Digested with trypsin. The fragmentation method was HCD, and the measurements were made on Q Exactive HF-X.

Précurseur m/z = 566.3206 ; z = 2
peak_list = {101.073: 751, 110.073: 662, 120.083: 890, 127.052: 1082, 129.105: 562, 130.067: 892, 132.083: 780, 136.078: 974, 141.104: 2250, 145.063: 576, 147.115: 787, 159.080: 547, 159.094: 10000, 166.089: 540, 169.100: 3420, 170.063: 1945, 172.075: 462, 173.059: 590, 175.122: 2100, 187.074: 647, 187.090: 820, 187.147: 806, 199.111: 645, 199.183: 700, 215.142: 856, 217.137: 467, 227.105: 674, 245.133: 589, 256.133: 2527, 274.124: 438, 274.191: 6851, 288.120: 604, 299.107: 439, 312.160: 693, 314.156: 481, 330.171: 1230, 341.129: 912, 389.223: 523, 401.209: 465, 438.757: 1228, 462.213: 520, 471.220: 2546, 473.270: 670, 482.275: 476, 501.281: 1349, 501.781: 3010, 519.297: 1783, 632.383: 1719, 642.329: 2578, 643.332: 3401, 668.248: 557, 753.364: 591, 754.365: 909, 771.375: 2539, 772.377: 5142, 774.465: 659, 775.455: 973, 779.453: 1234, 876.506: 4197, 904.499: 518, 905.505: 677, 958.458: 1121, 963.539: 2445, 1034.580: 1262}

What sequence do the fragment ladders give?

For precursor m/z 566.3206 and charge 2+: neutral mass 1130.627 Da.

In the y series, reading runs from the C-terminus and begins at water plus a proton (19.018):
y1 175.122: +156.104 = R
y2 274.191: +99.069 = V
y? 519.297: +245.106 = unidentified residues
y? 632.383: +113.086 = L/I
y? 779.453: +147.070 = F
y? 876.506: +97.053 = P
y? 963.539: +87.033 = S
y? 1034.580: +71.041 = A
Step from the final y ion to the whole peptide (MH+): 97.05 = P

Beginning at a proton (1.007), read the b ions from the N-terminus:
b2 169.100: +168.093 = a gap (could be A + P, in either order)
b3 256.133: +87.033 = S

So far the sequence reads PASPFL[gap 245.106]VR, with masses in place of the unread parts. I and L are not distinguished.

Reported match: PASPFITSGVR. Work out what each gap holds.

The gap of 245.106 is TSG, calculated 245.101.
The whole peptide comes to 1130.608 Da, against 1130.627 measured.

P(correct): 99%
Marked peaks: 175.12: y1, 274.19: y2, 519.30: y5, 632.38: y6, 779.45: y7, 876.51: y8, 438.76: y8++, 963.54: y9, 482.28: y9++, 1034.58: y10, 169.10: b2, 256.13: b3, 501.28: y5-H2O, 473.27: y9-H2O++, 141.10: a2, 120.08: imm F